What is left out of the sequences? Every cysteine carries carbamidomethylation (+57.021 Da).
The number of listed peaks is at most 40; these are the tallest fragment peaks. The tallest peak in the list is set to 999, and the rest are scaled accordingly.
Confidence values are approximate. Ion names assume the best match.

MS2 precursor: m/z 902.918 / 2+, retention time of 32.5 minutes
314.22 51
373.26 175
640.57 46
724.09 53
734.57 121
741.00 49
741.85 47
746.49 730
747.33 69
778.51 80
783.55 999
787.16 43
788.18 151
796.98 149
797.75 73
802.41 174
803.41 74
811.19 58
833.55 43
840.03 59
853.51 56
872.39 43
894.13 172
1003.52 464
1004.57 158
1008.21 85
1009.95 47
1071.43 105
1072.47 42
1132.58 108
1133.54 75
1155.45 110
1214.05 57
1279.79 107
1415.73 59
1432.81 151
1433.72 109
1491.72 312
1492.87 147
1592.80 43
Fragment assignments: y3 373.26, y6 734.57, y9 1003.52, y10 1132.58, y11 1279.79, y11++ 640.57, y13 1491.72, y13++ 746.49, y14 1592.80, y14++ 796.98, b3 314.22, b7 802.41, b10 1071.43, b13 1432.81, y14-H2O++ 788.18, b13-NH3 1415.73, p-H2O++ 894.13, b7 13C 803.41, y9 13C 1004.57, b10 13C 1072.47, y10 13C 1133.54, b13 13C 1433.72, y13 13C 1492.87
Putative peptide: DPTPDFEPGDFTLPEK (prob. 90%)
Modified residues: none | Monoisotopic mass: 1803.8203 Da | Intensity explained: 65% | Cleavages seen: 7 of 15 | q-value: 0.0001 | Neutral mass: 1803.821 Da

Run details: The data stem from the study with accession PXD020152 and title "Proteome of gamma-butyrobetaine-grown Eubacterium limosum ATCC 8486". The sample was taken from Eubacterium limosum. Sample conditions: strain: ATCC 8486; genome: CP019962.1; material: cells; treatment: gamma-butyrobetaine as growth substrate; dose: 50 mM; medium: defined anaerobic low salt medium. Digestion: trypsin. Tandem mass spectra were obtained on Orbitrap Fusion. The fragment scans are low resolution (about ±0.5 m/z).